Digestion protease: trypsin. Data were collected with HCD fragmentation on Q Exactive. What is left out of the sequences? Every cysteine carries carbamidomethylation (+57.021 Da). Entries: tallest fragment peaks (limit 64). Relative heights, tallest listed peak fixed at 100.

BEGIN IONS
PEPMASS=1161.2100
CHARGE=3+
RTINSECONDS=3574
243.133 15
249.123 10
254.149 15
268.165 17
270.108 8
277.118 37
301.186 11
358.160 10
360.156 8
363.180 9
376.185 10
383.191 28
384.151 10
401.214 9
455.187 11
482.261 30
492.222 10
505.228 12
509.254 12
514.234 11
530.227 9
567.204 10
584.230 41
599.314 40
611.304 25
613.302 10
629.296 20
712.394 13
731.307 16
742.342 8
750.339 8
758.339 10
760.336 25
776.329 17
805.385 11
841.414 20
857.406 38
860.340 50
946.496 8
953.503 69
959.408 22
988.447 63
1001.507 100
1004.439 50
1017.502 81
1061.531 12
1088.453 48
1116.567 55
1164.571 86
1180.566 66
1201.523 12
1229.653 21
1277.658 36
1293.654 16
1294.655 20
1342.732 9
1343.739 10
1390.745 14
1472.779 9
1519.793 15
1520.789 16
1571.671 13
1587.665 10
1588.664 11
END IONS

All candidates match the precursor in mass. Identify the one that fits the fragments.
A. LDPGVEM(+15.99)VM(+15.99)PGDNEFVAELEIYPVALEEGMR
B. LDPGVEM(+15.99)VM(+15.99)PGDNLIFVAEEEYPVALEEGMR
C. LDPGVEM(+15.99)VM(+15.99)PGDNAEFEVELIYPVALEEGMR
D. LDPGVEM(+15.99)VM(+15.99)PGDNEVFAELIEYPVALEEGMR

Selected: C, LDPGVEM(+15.99)VM(+15.99)PGDNAEFEVELIYPVALEEGMR. How many b and y ions match? 13 for A, 11 for B, 15 for C and 12 for D.

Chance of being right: 98%
Fragment assignments: y3 +GMR = 363.180, y4 +E = 492.222, y7 +ALE = 805.385, y9 +PV = 1001.507, y10 +Y = 1164.571, y11 +I = 1277.658, y12 +L = 1390.745, y13 +E = 1519.793, b4 = 383.191, b5 +V = 482.261, b6 +E = 611.304, b7 +M(+15.99) = 758.339, b8 +V = 857.406, b9 +M(+15.99) = 1004.439, b15 = 1587.665, internal-PGV = 254.149, internal-PVA = 268.165, internal-DPG = 270.108, internal-EVE = 358.160, internal-FEV = 376.185, internal-PGDN = 384.151, internal-PGDNA = 455.187, internal-EFEV = 505.228, internal-PGVEM(+15.99) = 530.227, internal-PGDNAE = 584.230, internal-PGVEM(+15.99)V = 629.296, y13 isotope = 1520.789, b15 isotope = 1588.664